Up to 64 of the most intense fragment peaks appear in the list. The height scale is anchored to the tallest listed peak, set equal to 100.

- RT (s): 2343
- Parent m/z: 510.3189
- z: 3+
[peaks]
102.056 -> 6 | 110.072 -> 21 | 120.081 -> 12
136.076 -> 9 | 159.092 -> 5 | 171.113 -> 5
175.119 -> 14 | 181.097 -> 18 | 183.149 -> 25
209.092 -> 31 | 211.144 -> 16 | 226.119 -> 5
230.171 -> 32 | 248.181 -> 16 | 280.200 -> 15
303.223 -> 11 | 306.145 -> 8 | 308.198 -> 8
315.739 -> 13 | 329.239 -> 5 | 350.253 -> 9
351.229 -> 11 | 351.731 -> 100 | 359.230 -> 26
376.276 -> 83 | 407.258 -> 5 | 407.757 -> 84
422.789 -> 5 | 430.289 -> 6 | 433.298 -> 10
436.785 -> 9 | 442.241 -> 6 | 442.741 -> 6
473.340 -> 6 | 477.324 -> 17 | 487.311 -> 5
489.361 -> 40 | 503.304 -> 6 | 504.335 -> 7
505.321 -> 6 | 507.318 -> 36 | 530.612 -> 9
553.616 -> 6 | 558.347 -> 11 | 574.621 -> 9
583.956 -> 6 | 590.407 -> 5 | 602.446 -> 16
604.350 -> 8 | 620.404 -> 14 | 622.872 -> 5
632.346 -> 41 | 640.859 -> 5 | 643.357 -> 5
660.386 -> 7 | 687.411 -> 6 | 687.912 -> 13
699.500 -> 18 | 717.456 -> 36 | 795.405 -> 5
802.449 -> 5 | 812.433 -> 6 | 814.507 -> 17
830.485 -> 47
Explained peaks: 376.276 y1; 489.361 y2; 602.446 y3; 699.500 y4; 350.253 y4++; 329.239 b1; 503.304 b3; 632.346 b4; 812.433 b6-H2O; 604.350 a4; 102.056 imm. E; 230.171 whole tag
Candidates, best first:
1. (+229.16)-VSSEPTPLLK(+229.16) (prob. 99%)
Modified residues: a TMT 6/10/11-plex tag on the N-terminus and a TMT 6/10/11-plex tag on K10; Elemental formula: C64[13C]8H123N13[15N]2O20; Calculated monoisotopic mass: 1527.9278 Da; Precursor mass error: +4.6 ppm; Intensity explained: 26%; Protein match: AT hook, DNA binding motif, containing 1 (Ahdc1, D4A5R3); Residues: 509-518; Precursor neutral mass: 1527.935 Da

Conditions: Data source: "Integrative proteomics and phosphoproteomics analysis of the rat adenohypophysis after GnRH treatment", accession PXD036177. organism=Rattus norvegicus. Sample details: material: adenohypophysis; multiplexed conditions: negative control and GnRH (gonadorelin) treated. Digestion enzyme: trypsin. The peptide ions were fragmented by HCD; the mass spectrometer was Q Exactive HF.